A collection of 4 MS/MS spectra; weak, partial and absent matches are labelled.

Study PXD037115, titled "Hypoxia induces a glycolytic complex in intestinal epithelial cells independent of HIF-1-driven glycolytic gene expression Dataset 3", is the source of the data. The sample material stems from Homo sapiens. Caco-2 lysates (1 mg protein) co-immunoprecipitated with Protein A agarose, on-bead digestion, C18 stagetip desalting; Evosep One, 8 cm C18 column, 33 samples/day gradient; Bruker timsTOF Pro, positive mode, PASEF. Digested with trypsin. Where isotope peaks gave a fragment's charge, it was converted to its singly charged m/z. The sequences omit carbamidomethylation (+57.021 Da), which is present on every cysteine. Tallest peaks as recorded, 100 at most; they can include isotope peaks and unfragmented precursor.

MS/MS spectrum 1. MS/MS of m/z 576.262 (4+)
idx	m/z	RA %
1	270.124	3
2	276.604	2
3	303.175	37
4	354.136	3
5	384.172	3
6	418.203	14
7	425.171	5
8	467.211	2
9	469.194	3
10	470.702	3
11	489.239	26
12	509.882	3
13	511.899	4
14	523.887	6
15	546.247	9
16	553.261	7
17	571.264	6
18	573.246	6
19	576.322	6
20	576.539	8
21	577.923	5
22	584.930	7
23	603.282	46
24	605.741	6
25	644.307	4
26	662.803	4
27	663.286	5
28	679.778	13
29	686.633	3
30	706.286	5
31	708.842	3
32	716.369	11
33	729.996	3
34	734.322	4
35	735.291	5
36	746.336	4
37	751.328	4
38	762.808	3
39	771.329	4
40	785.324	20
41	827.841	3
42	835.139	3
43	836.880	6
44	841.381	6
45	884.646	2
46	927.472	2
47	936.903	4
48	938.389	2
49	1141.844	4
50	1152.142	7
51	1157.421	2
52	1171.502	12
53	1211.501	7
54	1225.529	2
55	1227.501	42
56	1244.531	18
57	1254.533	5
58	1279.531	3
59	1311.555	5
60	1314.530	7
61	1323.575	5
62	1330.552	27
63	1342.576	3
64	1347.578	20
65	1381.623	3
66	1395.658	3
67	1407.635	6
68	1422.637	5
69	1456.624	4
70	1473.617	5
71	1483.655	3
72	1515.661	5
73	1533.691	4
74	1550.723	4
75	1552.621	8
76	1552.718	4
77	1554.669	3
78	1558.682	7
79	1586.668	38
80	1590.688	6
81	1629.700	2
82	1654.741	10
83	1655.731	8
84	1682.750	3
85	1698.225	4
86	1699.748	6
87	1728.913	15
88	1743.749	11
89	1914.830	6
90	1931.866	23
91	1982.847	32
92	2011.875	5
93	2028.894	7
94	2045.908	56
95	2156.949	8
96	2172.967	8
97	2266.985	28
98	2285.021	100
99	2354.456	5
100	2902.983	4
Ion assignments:
603.282 → b6
303.175 → y2
1982.847 → b18-NH3
489.239 → b9++
1654.741 → b15
1655.731 → b15 iso1
841.381 → y14-H2O++
1699.748 → y14
663.286 → y11++
1456.624 → y12
686.633 → y18+++
1682.750 → y14-NH3
Putative peptide: MLPSSSSRMRSDGFDEESQR (prob. 0.90)
Modified residues: none
Theoretical neutral mass: 2301.0114 Da
Bond coverage: 6 of 19
Species: Homo sapiens
Precursor neutral mass: 2301.019 Da

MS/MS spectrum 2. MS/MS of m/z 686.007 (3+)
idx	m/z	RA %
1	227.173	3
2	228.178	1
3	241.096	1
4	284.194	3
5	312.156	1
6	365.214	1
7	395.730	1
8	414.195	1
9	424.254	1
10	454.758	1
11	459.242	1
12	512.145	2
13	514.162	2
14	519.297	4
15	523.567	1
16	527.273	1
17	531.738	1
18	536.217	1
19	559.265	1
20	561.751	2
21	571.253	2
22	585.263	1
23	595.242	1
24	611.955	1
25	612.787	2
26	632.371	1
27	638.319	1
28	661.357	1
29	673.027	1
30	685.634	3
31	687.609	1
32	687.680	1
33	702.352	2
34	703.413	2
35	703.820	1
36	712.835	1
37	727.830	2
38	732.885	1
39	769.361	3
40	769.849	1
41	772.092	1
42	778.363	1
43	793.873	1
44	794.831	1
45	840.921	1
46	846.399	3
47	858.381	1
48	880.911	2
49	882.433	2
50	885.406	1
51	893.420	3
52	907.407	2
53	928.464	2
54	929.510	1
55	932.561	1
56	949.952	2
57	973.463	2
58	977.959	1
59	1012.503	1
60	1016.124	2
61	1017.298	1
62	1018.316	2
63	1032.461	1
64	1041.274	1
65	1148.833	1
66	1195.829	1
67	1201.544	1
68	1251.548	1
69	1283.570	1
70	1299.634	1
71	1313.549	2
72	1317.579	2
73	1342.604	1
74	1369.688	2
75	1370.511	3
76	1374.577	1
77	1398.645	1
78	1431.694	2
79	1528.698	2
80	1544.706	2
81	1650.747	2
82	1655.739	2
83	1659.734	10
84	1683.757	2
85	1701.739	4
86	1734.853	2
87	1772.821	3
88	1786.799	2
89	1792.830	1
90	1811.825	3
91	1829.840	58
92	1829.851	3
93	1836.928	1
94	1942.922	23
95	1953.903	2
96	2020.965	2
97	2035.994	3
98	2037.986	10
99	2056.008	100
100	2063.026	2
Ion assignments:
2056.008 → precursor
1829.840 → y17
1942.922 → y18
284.194 → b3
1811.825 → y17-H2O
1772.821 → y16
227.173 → b2
907.407 → y8
769.849 → y14++
Putative peptide: LIGPHCPSSTVPVMSASCR (prob. 0.30); alternatively TVASVLAADTQQCRDGVHK (prob. 0.10); alternatively something unlisted (prob. 0.60)
Precursor neutral mass: 2054.999 Da

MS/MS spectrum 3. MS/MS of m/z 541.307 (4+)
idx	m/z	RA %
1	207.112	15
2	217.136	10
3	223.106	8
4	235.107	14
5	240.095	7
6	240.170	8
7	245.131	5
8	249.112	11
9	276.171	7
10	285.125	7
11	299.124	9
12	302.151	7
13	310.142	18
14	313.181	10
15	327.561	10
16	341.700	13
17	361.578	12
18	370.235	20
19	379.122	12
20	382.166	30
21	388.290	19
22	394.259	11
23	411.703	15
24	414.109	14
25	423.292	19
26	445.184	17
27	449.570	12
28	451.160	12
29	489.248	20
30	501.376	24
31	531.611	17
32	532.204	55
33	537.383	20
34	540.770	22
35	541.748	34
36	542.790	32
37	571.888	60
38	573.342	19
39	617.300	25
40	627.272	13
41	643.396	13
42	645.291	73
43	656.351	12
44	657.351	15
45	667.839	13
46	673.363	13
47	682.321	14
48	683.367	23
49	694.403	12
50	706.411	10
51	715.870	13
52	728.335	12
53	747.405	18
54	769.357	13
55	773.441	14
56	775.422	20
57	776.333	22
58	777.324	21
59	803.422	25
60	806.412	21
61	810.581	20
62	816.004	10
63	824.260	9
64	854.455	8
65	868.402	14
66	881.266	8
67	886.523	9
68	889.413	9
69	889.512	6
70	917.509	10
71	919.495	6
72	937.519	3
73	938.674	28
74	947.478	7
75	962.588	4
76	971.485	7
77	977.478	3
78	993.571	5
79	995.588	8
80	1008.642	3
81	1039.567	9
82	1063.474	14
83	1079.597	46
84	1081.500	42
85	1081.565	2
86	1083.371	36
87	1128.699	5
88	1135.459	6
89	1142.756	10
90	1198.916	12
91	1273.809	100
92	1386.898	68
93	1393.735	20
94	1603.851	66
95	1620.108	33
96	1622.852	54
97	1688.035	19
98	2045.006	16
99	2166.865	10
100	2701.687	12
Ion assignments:
1273.809 → y11
645.291 → b6
1386.898 → y12
571.888 → y10++
532.204 → b5
938.674 → y8
501.376 → y4
776.333 → b7
810.581 → y7
1688.035 → y15
388.290 → y3
235.107 → a2
627.272 → b6-H2O
816.004 → y14++
1142.756 → y10
889.413 → b8
Putative peptide: FDDPGLMLMGFKPLVLLKK (prob. 0.99)
Modified residues: none
Theoretical neutral mass: 2161.2043 Da
Bond coverage: 10 of 18
Species: Homo sapiens
Precursor neutral mass: 2161.199 Da

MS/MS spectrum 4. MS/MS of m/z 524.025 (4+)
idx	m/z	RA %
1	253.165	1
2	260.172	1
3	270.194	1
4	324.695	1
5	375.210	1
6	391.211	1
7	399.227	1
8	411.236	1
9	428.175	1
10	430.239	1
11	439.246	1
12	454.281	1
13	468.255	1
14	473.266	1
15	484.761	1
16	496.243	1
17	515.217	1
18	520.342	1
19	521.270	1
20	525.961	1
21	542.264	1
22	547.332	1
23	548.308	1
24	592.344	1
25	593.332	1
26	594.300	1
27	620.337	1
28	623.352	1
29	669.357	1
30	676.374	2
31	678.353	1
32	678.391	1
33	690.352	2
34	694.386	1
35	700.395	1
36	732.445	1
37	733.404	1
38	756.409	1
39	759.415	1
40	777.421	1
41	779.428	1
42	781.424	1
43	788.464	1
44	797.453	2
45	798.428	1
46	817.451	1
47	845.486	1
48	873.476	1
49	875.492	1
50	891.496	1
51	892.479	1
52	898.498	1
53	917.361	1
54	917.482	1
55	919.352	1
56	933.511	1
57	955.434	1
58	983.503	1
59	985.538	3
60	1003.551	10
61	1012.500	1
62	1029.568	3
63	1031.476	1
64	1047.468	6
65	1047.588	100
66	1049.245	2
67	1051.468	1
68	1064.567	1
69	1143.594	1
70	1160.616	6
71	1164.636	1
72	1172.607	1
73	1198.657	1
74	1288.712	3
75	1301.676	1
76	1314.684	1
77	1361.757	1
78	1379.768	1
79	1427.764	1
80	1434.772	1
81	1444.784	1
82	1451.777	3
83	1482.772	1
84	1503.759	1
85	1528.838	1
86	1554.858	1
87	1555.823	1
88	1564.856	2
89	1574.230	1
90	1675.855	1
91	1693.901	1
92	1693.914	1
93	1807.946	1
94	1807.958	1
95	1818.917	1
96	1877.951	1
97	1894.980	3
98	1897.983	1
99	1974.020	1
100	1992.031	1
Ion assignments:
1160.616 → y10
1451.777 → y12
1288.712 → y11
1894.980 → y16
1564.856 → y13
1992.031 → y17
1807.946 → y15
1877.951 → y16-NH3
1693.901 → y14
1974.020 → y17-H2O
594.300 → y5
430.239 → y11+++
1482.772 → b13-NH3
Putative peptide: TPSNELYKPLRAEGTNFR (prob. 0.90)
Modified residues: none
Theoretical neutral mass: 2092.0702 Da
Bond coverage: 9 of 17
Species: Homo sapiens
Precursor neutral mass: 2092.071 Da